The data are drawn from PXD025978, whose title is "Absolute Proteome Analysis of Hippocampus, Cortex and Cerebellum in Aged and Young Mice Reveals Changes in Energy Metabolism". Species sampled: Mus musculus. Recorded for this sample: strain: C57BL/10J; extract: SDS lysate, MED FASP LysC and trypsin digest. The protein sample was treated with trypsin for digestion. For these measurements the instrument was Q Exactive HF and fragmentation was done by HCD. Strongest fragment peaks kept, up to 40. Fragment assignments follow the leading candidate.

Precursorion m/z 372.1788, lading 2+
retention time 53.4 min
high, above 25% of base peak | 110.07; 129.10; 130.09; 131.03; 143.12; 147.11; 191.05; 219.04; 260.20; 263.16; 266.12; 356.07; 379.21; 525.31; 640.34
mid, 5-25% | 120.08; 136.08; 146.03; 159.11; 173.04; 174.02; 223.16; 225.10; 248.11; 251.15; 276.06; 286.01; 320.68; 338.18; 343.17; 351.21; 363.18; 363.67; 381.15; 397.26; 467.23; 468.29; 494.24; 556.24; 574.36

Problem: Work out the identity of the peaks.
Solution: 147.11 = y1 +K; 260.20 = y2 +I; 397.26 = y3 +H; 468.29 = y4 +A; 525.31 = y5 +G; 263.16 = y5^2; 640.34 = y6 +D; 320.68 = y6^2; 219.04 = b2 +CD; 276.06 = b3 +G; 129.10 = y1-H2O; 130.09 = y1-NH3; 191.05 = a2; 363.18 = precursor-H2O^2; 363.67 = precursor-NH3^2; 223.16 = internal HI-CO; 251.15 = internal HI; 266.12 = internal GAH; 379.21 = internal GAHI; 381.15 = internal DGAH; 110.07 = Imm-H

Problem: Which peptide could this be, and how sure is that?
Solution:
1. CDGAHIK, probability 99%